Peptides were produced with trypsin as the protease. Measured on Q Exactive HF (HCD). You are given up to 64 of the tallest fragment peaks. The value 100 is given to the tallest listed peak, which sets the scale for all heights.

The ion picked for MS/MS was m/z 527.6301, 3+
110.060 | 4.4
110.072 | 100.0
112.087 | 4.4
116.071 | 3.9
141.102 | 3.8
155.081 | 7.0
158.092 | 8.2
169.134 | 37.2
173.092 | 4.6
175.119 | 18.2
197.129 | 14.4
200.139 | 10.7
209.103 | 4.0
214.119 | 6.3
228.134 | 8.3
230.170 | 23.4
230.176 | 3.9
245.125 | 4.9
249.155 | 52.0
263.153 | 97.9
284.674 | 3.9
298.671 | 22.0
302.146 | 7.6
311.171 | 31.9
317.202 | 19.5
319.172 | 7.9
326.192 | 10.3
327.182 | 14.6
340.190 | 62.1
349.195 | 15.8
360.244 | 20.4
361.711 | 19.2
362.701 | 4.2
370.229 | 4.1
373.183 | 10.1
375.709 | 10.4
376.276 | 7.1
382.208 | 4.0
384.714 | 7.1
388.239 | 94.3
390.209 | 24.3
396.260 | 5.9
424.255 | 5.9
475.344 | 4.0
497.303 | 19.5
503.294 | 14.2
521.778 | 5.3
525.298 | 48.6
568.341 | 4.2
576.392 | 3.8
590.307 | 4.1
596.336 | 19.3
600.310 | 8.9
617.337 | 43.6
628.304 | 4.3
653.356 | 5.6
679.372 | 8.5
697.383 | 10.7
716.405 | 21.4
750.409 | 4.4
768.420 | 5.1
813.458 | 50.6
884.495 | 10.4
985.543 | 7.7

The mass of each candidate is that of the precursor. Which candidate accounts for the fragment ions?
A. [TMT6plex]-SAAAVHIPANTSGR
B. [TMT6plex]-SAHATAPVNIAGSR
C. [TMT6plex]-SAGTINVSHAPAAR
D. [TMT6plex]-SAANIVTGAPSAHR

Candidate B. Counting the matched b and y ions gives 4 for A, 19 for B, 3 for C and 3 for D.

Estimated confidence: 99%
Peak identities: immonium H = 110.072, immonium R-NH3 = 112.087, AT-H2O internal = 155.081, y1-NH3 = 158.092, PV-CO internal = 169.134, AT internal = 173.092, y1 = 175.119, PV internal = 197.129, NI-CO internal = 200.139, AH internal = 209.103, VN internal = 214.119, NI internal = 228.134, cleaved tag = 230.170, y2-NH3 = 245.125, b3++ = 263.153, b4++ = 298.671, y3-NH3 = 302.146, PVN internal = 311.171, b1 = 317.202, y3 = 319.172, b5-H2O++ = 340.190, b5++ = 349.195, a2 = 360.244, b2-H2O = 370.229, y4-NH3 = 373.183, b6-H2O++ = 375.709, APVN internal = 382.208, b6++ = 384.714, b2 = 388.239, y4 = 390.209, PVNI internal = 424.255, a3 = 497.303, y5 = 503.294, b3 = 525.298, a4 = 568.341, b4 = 596.336, y6-NH3 = 600.310, y6 = 617.337, b5-H2O = 679.372, b5 = 697.383, y7 = 716.405, b6-H2O = 750.409, b6 = 768.420, y8 = 813.458, y9 = 884.495, y10 = 985.543